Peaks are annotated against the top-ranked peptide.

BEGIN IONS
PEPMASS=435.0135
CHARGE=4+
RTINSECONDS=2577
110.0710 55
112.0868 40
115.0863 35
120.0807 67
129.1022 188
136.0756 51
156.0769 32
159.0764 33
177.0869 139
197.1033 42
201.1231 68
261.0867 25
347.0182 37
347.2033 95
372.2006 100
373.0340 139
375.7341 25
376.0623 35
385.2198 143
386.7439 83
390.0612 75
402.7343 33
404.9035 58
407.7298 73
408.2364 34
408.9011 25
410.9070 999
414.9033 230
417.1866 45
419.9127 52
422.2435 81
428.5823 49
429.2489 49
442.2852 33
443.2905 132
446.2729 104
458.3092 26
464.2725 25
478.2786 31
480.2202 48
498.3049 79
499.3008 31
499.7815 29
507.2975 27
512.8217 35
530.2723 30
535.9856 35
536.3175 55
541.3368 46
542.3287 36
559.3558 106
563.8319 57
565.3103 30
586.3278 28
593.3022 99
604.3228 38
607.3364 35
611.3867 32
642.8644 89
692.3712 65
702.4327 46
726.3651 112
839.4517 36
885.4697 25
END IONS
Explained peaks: imm. H = 110.0710, imm. R-17 = 112.0868, b3 = 385.2198, b4 = 498.3049, y8(2+) = 499.7815, b13(3+) = 535.9856, b13(3+) iso1 = 536.3175, y9(2+) = 563.8319, b5 = 611.3867, y7 = 885.4697
Ranked matches:
1. RLDILKIHSRKMNL, fairly confident, 90%
Modified residues: none; Formula: C76H137N25O19S; Calculated monoisotopic mass: 1736.0243 Da; Error: +0.3 ppm; Intensity explained: 11%; Bond coverage: 6 of 13; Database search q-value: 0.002; Taxon: Homo sapiens

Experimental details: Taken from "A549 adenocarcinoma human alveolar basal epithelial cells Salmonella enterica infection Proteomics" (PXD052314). Organisms in this study: Escherichia coli and Homo sapiens. Sample conditions: strain: A549; material: cells. No digest: the peptides were measured without adding a protease. The fragmentation method was HCD, and the measurements were made on Orbitrap Exploris 480.